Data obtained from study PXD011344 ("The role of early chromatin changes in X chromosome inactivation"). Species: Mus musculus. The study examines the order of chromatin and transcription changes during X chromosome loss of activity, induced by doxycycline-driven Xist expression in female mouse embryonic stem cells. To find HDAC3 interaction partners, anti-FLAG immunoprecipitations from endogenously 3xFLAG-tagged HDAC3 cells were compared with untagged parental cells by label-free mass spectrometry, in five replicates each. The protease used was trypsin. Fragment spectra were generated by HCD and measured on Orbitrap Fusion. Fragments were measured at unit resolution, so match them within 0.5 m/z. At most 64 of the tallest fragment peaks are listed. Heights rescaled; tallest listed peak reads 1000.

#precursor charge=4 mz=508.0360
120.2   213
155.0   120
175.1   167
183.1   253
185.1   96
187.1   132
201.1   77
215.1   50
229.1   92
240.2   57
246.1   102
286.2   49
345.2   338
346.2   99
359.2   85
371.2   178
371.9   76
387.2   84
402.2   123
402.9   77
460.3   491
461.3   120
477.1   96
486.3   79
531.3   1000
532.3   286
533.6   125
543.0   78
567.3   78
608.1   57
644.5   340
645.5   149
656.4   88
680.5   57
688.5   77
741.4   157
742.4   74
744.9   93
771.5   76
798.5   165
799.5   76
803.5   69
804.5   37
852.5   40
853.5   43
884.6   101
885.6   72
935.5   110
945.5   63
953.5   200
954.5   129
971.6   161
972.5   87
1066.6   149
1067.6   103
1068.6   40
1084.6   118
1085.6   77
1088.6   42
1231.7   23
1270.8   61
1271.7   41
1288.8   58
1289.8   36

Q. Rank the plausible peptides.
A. EAGFLRPVTIFGPIADVAR (99%)

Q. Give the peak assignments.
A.
imm F: 120.2
y1+: 175.1
b2-H2O+: 183.1
b2+: 201.1
y2-NH3+: 229.1
b3-H2O+: 240.2
y2+: 246.1
y3+: 345.2
y7++: 371.2
b4-H2O+: 387.2
y4+: 460.3
y4+ iso1: 461.3
b9++: 486.3
y5+: 531.3
y5+ iso1: 532.3
b10++: 543.0
y6+: 644.5
y6+ iso1: 645.5
b6-H2O+: 656.4
y7+: 741.4
y7+ iso1: 742.4
b7+: 771.5
y8+: 798.5
y8+ iso1: 799.5
b8-H2O+: 852.5
b8-NH3+: 853.5
y9+: 945.5
b9-H2O+: 953.5
b9-H2O+ iso1: 954.5
b9+: 971.6
b9+ iso1: 972.5
b10-H2O+: 1066.6
b10-H2O+ iso1: 1067.6
b10+: 1084.6
b10+ iso1: 1085.6
b11+: 1231.7
b12-H2O+: 1270.8
b12+: 1288.8
b12+ iso1: 1289.8

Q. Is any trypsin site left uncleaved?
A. None present.

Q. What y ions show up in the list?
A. y1, y2, y3, y4, y5, y6, y7, y8 and y9.

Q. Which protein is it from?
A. Tight junction protein 1 (Tjp1, P39447), residues 640 to 658.

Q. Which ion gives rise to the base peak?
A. For m/z 531.3, the assignment is y5+: the last 5 residues (ADVAR), charge 1+.